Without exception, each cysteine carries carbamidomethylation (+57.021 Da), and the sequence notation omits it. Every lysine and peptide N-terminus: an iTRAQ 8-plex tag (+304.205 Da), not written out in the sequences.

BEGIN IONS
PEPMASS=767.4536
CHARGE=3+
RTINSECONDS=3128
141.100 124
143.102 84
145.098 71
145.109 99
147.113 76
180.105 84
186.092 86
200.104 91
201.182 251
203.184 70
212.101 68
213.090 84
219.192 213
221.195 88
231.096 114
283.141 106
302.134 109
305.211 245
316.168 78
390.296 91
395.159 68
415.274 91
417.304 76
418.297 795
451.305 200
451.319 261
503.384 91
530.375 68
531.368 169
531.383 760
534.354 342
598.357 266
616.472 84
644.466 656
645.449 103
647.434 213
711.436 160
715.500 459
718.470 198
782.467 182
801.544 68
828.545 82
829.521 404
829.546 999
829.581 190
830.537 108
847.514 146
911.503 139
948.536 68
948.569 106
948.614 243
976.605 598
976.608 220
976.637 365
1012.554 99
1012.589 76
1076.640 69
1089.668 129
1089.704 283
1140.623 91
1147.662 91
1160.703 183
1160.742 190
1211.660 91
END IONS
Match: ILLANFLAQTEALM[Oxidation]K (confident)
Theoretical neutral mass: 2299.3435 Da
Precursor mass error: -2.0 ppm
Explained intensity: 59%
Bond coverage: 14 of 14
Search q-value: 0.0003
Neutral mass: 2299.339 Da
Ions assigned:
* 200.10 = int. AQ
* 231.10 = int. TE
* 302.13 = int. TEA
* 305.21 = intact tag
* 390.30 = a1
* 418.30 = b1
* 451.32 = y1
* 503.38 = a2
* 531.38 = b2
* 534.35 = y2-CH4SO
* 598.36 = y2
* 616.47 = a3
* 644.47 = b3
* 711.44 = y3
* 715.50 = b4
* 782.47 = y4
* 829.55 = b5
* 847.51 = y5-CH4SO
* 911.50 = y5
* 948.57 = y6-CH4SO
* 948.61 = a6
* 976.61 = b6
* 1012.55 = y6
* 1089.70 = b7
* 1140.62 = y7
* 1147.66 = y8-CH4SO
* 1160.74 = b8
* 1211.66 = y8

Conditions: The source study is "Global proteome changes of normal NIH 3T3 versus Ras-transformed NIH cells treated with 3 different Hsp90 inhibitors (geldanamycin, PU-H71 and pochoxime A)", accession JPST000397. Sample species: Mus musculus. Conditions of this sample: material: cultured fibroblast cells; time: 24 h treatment; medium: DMEM with 10% fetal bovine serum; mixed in run: normal NIH-3T3 and Ras-transformed NIH-3T3 cells treated with vehicle (DMSO), geldanamycin, PU-H71 or pochoxime A. Protein cleavage by trypsin. The data come from TripleTOF 5600.